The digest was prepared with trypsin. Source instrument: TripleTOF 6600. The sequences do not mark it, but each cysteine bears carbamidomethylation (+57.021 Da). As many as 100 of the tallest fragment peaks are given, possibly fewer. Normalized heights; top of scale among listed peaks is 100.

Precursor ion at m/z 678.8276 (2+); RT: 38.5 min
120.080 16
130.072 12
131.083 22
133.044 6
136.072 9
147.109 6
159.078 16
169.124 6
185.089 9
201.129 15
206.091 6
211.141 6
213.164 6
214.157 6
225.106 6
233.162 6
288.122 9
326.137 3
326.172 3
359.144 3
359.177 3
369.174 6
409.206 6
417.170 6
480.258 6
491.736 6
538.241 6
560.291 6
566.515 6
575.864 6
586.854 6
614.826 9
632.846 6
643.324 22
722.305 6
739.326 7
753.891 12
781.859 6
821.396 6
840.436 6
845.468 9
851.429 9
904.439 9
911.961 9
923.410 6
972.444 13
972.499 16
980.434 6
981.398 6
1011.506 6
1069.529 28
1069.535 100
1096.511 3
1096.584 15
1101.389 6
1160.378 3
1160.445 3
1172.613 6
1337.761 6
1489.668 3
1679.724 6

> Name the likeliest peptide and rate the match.
1) SAEPSLEYWFK (confidence 99%)

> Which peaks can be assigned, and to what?
1069.535 (y8); 131.083 (a2); 643.324 (y4); 972.499 (y7); 120.080 (Imm-F); 159.078 (b2); 288.122 (b3); 480.258 (y3)

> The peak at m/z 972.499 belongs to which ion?
m/z 972.499 represents y7, namely the last 7 residues (SLEYWFK), charge 1+.